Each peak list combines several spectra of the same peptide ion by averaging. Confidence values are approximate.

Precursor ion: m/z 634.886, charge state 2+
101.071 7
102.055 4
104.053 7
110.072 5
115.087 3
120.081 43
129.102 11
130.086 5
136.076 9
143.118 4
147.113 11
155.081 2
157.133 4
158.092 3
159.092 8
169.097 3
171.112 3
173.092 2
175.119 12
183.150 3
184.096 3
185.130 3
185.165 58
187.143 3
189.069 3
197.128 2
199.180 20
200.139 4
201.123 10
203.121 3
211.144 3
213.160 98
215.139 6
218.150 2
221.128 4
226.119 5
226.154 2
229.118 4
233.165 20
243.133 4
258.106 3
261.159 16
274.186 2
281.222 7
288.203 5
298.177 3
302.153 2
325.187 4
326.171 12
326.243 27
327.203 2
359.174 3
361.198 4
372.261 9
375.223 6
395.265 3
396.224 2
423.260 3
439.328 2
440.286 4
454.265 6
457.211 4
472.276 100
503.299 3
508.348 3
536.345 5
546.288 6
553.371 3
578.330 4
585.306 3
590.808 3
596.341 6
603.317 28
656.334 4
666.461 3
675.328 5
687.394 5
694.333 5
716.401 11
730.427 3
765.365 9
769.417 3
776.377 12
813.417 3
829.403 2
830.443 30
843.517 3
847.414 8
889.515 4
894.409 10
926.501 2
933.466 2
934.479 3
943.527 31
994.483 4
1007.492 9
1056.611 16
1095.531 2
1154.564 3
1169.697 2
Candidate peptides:
- VLILNLMPK(+100.02)K | near certain, 99%
Modifications: succinylation on K9 | Chemical formula: C59H105N13O15S | Calculated monoisotopic mass: 1267.7574 Da | From protein: Homoserine O-succinyltransferase (metAS, P07623) | Organism: Escherichia coli | Order not fixed by the main ion series: none
What each peak is:
- immonium M, 104.053
- y1-H2O, 129.102
- y1-NH3, 130.086
- y1, 147.113
- a2, 185.165
- b2, 213.160
- internal PK(+100.02)-CO, 298.177
- internal PK(+100.02), 326.171
- b3, 326.243
- internal NLM, 359.174
- y2, 375.223
- b4, 439.328
- y3-H2O, 454.265
- internal MPK(+100.02), 457.211
- y3, 472.276
- b5-NH3, 536.345
- b5, 553.371
- y4-H2O, 585.306
- y4, 603.317
- b6, 666.461
- y5, 716.401
- y6-NH3, 813.417
- y6, 830.443
- y7-NH3, 926.501
- y7, 943.527
- y8, 1056.611
- y9, 1169.697

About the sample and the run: organism=Escherichia coli. Acquired with HCD fragmentation.